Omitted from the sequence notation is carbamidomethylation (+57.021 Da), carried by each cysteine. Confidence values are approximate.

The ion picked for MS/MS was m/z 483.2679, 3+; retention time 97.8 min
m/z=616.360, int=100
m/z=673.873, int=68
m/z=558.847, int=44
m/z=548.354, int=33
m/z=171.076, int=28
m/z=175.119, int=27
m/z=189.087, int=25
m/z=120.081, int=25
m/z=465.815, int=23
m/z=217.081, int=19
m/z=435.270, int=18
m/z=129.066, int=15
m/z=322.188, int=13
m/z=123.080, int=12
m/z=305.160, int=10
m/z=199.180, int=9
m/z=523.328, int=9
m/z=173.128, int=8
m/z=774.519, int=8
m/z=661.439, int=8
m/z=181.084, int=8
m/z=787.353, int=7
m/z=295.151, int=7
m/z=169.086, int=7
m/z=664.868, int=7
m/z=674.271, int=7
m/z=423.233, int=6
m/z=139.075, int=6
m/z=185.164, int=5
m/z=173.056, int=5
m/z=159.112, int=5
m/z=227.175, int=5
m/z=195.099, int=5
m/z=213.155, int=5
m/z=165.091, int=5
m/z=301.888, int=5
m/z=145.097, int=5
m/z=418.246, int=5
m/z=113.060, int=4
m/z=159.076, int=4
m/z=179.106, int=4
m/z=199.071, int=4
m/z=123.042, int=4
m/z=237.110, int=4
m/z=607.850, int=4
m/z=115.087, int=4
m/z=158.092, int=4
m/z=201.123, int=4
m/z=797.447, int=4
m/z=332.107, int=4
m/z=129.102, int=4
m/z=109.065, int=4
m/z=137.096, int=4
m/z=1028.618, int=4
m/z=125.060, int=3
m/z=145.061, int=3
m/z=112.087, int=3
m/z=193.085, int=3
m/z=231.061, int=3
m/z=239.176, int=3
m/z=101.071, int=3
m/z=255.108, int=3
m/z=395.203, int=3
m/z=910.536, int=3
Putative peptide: TDDAN(+0.98)RLILLFR
Posterior probability: 0.99
Formula: C64H106N18O20; Matched intensity: 70%; Measured neutral mass: 1446.782 Da
Fragment assignments: 175.12 (y1); 322.19 (y2); 435.27 (y3); 548.35 (y4); 661.44 (y5); 774.52 (y6); 465.82 (y7++); 523.33 (y8++); 558.85 (y9++); 616.36 (y10++); 673.87 (y11++); 217.08 (b2); 332.11 (b3); 674.27 (b6); 787.35 (b7); 158.09 (y1-NH3); 305.16 (y2-NH3); 418.25 (y3-NH3); 1028.62 (y8-NH3); 607.85 (y10-NH3++); 664.87 (y11-H2O++); 199.07 (b2-H2O); 189.09 (a2); 199.18 (int. LI-CO); 227.18 (int. LI); 231.06 (int. DD); 112.09 (Imm-R-NH3); 120.08 (Imm-F)

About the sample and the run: Proteolysis: trypsin. The measurements were made on Q Exactive HF.